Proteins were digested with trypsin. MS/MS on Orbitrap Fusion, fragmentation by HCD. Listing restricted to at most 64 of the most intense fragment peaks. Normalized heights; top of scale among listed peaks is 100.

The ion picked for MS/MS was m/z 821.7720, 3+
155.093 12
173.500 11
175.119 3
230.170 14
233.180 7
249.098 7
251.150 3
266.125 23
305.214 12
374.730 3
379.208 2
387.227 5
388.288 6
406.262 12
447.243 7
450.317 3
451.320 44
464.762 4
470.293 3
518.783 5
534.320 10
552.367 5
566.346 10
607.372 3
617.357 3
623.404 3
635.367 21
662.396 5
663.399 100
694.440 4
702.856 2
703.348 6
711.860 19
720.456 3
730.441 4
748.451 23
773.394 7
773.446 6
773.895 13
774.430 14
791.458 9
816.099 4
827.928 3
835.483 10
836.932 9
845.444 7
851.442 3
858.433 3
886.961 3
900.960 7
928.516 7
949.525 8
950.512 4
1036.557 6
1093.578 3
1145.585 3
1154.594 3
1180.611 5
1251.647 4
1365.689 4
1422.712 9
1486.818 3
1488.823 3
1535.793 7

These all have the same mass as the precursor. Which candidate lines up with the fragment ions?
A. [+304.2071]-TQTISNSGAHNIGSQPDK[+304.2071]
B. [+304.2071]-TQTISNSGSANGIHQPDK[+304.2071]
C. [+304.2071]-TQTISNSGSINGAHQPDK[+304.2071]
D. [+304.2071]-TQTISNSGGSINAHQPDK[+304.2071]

Best fit: B
b and y ions that find a matching peak: 15 for A, 22 for B, 19 for C and 18 for D.

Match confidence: near certain, 99%
Annotation:
451.320  y(1)
566.346  y(2)
663.399  y(3)
791.458  y(4)
928.516  y(5)
464.762  y(5)++
858.433  y(14)++
406.262  b(1)
534.320  b(2)
635.367  b(3)
748.451  b(4)
835.483  b(5)
949.525  b(6)
1036.557  b(7)
1093.578  b(8)
1180.611  b(9)
1251.647  b(10)
1365.689  b(11)
1422.712  b(12)
1535.793  b(13)
836.932  b(14)++
900.960  b(15)++
773.446  y(4)-H2O
774.430  y(4)-NH3
387.227  y(4)-H2O++
617.357  b(3)-H2O
730.441  b(4)-H2O
827.928  b(14)-H2O++
607.372  a(3)
720.456  a(4)
816.099  p-NH3+++
251.150  int(IH)
266.125  int(HQ)
379.208  int(IHQ)
305.214  intact tag